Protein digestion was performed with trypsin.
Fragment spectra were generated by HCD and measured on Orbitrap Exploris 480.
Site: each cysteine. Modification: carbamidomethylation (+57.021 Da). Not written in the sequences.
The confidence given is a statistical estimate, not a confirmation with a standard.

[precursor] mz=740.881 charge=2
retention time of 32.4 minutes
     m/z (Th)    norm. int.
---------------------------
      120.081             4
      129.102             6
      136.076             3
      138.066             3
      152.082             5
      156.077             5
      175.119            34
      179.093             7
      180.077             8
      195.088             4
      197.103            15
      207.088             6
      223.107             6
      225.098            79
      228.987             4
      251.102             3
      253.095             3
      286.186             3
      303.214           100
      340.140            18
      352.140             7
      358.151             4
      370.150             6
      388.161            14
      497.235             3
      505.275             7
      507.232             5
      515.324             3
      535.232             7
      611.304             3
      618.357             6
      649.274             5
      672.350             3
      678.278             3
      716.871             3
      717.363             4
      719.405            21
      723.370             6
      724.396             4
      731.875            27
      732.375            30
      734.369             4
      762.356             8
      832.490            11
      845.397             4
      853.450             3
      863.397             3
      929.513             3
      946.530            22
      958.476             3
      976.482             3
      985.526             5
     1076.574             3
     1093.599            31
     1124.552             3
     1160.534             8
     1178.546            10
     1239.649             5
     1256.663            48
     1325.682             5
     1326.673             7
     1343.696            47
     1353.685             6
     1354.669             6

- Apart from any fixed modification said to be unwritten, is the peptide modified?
  Nope.

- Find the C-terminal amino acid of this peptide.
  R, arginine.

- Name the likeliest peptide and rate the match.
  HSYFNLTISDKR (99%)

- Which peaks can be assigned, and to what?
  y1 at 175.119; y2 at 303.214; y4 at 505.275; y5 at 618.357; y6 at 719.405; y7 at 832.490; y8 at 946.530; y9 at 1093.599; y10 at 1256.663; y11 at 1343.696; y11²⁺ at 672.350; b2 at 225.098; b3 at 388.161; b4 at 535.232; b5 at 649.274; b6 at 762.356; b7 at 863.397; b8 at 976.482; b10 at 1178.546; y2-NH3 at 286.186; y8-NH3 at 929.513; y9-NH3 at 1076.574; y11-H2O at 1325.682; y11-NH3 at 1326.673; b2-H2O at 207.088; b3-H2O at 370.150; b7-H2O at 845.397; b8-H2O at 958.476; b10-H2O at 1160.534; a2 at 197.103; a4 at 507.232; p-H2O²⁺ at 731.875; internal SY-CO at 223.107; internal SY at 251.102; immonium F at 120.081; immonium Y at 136.076; p-H2O²⁺ iso1 at 732.375

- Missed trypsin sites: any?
  The missed-cleavage count is 1, with no cut after K11.

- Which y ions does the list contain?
  y1, y2, y4, y5, y6, y7, y8, y9, y10 and y11.